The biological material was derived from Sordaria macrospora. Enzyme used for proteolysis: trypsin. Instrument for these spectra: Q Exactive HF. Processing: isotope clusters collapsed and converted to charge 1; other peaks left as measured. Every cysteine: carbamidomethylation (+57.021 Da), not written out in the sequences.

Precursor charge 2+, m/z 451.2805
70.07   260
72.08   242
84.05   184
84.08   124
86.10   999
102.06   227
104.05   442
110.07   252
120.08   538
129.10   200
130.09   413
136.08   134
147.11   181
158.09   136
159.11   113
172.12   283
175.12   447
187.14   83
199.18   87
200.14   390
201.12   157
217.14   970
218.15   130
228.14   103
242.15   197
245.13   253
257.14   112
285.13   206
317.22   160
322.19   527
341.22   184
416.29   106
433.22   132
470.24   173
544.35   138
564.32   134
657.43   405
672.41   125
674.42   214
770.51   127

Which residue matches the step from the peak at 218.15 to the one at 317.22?
Delta = 99.07; match: valine (V) (residue mass 99.07).

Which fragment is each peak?
  147.11 y1+ +K
  218.15 y2+ +A
  317.22 y3+ +V
  416.29 y4+ +V
  544.35 y5+ +Q
  657.43 y6+ +L
  770.51 y7+ +L
  245.13 b2+ +ML
  129.10 y1-H2O+
  130.09 y1-NH3+
  200.14 y2-H2O+
  201.12 y2-NH3+
  217.14 a2+
  228.14 int QV
  242.15 int LQ
  341.22 int LQV
  72.08 imm V
  84.05 imm Q-NH3
  84.08 imm K-NH3
  86.10 imm L/I
  104.05 imm M

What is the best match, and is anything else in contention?
MLLQVVAK (99%)

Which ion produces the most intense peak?
m/z 86.10 represents imm L/I, namely the immonium ion of leucine or isoleucine.

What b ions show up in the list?
b2.

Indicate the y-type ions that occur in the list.
y1, y2, y3, y4, y5, y6 and y7.